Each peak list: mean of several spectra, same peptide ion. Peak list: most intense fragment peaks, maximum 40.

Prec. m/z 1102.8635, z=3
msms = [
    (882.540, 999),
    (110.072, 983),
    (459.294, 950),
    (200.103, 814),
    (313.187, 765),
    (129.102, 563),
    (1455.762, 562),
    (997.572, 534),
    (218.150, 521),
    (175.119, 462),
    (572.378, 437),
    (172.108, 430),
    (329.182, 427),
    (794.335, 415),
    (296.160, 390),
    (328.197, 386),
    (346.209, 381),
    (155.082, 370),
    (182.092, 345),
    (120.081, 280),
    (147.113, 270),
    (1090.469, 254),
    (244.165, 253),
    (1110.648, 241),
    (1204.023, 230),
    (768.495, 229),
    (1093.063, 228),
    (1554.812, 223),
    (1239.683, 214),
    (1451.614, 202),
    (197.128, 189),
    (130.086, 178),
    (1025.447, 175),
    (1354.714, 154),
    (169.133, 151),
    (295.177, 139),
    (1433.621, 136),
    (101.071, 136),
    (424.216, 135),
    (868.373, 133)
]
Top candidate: QALEN(deam)GDEEHGTSVHFVTDELDGGPVILQAK
Assignment confidence: 0.99
Mods: deamidation on N5
Monoisotopic mass: 3305.5688 Da
Cleavages seen: 15 of 30
Protein match: Phosphoribosylglycinamide formyltransferase (purN, P08179)
Organism: Escherichia coli
Order not shown by the fragments: Q1-A2, E4-F16, P25-V26
Assigned peaks: 101.071 a1+, 110.072 imm(H), 120.081 imm(F), 129.102 y1-H2O+, 130.086 y1-NH3+, 147.113 y1+, 155.082 int GP, 169.133 int PV-CO, 172.108 a2+, 182.092 b2-H2O+, 197.128 int PV, 200.103 b2+, 218.150 y2+, 295.177 b3-H2O+, 296.160 b3-NH3+, 313.187 b3+, 328.197 y3-H2O+, 329.182 y3-NH3+, 346.209 y3+, 424.216 b4-H2O+, 459.294 y4+, 572.378 y5+, 768.495 y7+, 794.335 b15-H2O++, 868.373 b16-NH3++, 882.540 y9+, 997.572 y10+, 1025.447 b19-H2O++, 1090.469 b20-NH3++, 1110.648 y11+, 1204.023 b22-H2O++, 1239.683 y12+, 1354.714 y13+, 1451.614 b14-NH3+, 1455.762 y14+, 1554.812 y15+

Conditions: Sample species: Escherichia coli. Ion dissociation was performed by HCD.